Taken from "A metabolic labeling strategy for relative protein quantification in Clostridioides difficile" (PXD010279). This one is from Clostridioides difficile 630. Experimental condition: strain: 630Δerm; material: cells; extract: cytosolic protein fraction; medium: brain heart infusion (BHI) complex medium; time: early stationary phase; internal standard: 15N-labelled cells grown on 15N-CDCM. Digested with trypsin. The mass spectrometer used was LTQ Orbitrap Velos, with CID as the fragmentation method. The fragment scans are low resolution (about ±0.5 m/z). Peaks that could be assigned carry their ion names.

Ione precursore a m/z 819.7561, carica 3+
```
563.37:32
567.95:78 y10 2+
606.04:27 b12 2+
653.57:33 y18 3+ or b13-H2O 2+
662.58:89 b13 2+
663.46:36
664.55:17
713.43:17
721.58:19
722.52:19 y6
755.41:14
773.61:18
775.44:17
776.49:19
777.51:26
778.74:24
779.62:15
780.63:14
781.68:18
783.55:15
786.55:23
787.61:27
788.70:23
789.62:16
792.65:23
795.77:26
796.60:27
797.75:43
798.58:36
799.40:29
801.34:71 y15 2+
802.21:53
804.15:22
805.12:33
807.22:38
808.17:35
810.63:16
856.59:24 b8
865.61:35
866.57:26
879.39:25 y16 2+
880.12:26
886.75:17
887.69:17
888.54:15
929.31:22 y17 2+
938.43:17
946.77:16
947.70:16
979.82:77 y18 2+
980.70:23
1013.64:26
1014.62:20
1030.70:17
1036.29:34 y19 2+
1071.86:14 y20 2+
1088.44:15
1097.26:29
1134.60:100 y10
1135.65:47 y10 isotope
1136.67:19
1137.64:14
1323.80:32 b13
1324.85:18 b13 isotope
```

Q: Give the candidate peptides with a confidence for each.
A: GEEAITVRPGSLLPAEDFDEIAK
Reliability: 99%
Could also be: -

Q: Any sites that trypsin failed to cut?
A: No missed sites.

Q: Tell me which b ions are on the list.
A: b8, b12 and b13.

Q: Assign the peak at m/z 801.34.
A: m/z 801.34 is labelled y15 2+, which refers to the last 15 residues (PGSLLPAEDFDEIAK), charge 2+.

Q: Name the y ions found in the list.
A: y6, y10, y15, y16, y17, y18, y19 and y20.